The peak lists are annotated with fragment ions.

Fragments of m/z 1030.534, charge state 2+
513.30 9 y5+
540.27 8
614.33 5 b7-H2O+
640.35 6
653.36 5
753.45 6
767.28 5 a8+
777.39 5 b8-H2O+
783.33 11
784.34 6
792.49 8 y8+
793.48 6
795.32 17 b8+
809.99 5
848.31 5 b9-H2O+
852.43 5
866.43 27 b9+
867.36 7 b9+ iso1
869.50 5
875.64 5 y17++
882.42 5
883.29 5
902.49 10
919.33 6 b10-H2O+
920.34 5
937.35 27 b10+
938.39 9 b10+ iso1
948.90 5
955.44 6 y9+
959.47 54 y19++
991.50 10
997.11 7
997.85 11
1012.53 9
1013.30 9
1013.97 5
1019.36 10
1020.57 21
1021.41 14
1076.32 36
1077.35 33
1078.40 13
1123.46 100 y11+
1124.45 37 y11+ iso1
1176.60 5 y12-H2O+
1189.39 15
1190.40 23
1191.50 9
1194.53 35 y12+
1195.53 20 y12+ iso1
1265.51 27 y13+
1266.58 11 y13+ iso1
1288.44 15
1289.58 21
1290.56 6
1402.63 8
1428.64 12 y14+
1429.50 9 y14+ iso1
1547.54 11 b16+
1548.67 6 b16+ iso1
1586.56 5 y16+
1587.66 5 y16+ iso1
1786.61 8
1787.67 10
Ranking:
#1 AAPAYSAYAAPAYAHAPVVAK (firm, 99%)
Calculated monoisotopic mass: 2059.0527 Da
Matched intensity: 55%
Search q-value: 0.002
Termini: one end was not made by the enzyme
Order taken from the database: P3-A4, S6-A7, P11-A12, A14-A16, P17-K21

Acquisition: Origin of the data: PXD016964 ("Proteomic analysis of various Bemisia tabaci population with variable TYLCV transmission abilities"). Taxonomy: Bemisia tabaci. Recorded for this sample: material: whole adult insects; medium: cotton seedlings. The digesting enzyme was trypsin. These spectra were measured on LTQ Orbitrap Velos. Fragments were measured at unit resolution, so match them within 0.5 m/z.